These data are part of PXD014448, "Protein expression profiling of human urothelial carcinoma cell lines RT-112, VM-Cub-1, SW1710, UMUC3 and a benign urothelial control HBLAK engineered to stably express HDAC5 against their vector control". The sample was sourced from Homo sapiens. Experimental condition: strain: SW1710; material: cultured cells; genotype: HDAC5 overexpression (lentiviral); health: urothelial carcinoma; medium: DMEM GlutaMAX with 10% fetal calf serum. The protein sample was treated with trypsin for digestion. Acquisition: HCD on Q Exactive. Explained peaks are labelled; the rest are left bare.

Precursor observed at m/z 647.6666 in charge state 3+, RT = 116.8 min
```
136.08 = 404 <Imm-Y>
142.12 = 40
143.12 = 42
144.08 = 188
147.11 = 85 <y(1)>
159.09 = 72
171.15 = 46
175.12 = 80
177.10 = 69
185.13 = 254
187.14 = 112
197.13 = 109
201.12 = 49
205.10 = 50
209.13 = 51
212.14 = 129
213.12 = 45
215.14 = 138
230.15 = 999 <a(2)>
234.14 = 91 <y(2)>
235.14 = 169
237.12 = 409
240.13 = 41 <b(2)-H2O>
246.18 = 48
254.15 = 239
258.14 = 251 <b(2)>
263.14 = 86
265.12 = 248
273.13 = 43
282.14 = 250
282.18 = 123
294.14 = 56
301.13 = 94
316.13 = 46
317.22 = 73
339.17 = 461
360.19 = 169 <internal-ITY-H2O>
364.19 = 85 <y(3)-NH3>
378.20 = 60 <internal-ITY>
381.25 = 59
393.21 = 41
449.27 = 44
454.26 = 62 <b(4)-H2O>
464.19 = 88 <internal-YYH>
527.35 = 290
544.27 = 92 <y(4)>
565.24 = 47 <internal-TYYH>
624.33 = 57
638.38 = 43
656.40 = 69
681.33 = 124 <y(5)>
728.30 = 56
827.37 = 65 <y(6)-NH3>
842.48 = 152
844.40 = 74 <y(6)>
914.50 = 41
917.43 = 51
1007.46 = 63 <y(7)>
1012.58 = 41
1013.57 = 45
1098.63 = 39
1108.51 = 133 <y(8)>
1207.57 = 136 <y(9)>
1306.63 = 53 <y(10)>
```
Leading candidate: [Carbamidomethyl]-SIITYVVTYYHYFSK [70%]